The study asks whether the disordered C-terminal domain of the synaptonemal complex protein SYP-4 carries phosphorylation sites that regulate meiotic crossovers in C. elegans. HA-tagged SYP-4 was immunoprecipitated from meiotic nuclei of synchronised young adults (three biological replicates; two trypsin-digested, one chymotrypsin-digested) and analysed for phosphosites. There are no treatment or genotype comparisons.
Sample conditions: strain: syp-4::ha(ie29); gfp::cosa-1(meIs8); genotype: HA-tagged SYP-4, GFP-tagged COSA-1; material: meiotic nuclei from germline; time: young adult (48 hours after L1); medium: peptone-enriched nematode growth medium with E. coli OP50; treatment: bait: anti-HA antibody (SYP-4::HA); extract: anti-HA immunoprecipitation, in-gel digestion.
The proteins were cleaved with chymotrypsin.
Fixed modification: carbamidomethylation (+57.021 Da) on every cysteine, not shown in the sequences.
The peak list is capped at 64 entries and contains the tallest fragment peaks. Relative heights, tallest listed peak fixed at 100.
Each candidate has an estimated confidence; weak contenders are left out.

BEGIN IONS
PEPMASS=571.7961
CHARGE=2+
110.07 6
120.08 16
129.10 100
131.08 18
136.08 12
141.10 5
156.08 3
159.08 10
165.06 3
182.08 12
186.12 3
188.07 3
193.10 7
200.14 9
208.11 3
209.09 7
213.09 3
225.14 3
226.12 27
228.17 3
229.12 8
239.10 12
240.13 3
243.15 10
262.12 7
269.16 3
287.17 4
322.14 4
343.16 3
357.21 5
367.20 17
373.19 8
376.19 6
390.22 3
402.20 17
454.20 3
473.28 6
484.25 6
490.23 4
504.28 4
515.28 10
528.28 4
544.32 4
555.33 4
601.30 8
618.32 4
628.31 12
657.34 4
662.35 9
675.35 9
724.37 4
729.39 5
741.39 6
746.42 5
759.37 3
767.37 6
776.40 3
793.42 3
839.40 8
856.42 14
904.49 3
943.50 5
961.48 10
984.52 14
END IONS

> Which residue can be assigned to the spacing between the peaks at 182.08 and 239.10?
A residue mass of 57.02, that of glycine (G), matches the observed gap of 57.02.

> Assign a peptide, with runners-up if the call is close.
SAKDLFNKGY
Chance of being right: 0.99
Other possibilities: none

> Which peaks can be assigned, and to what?
120.08 Imm-F | 131.08 a2 | 136.08 Imm-Y | 159.08 b2 | 182.08 y1 | 186.12 int(KG) | 200.14 int(AK) | 229.12 int(DL) | 239.10 y2 | 243.15 int(NK) | 262.12 int(FN) | 269.16 b3-H2O | 287.17 b3 | 357.21 int(KDL) | 367.20 y3 | 376.19 int(DLF) | 390.22 int(FNK) | 402.20 b4 | 484.25 y8-NH3²⁺ | 490.23 int(DLFN) | 504.28 int(KDLF) | 515.28 b5 | 528.28 y9²⁺ | 628.31 y5 | 662.35 b6 | 724.37 y6-NH3 | 741.39 y6 | 759.37 b7-NH3 | 776.40 b7 | 839.40 y7-NH3 | 856.42 y7 | 904.49 b8 | 943.50 b9-H2O | 984.52 y8

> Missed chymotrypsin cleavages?
2 in total, after L5 and F6.

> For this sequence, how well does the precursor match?
The theoretical m/z is 571.7957, which gives an error of +0.8 ppm.

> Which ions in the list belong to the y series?
y1, y2, y3, y5, y6, y7, y8 and y9.

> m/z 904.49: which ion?
The ion observed at m/z 904.49 is b8. It represents the first 8 residues (SAKDLFNK), charge 1+.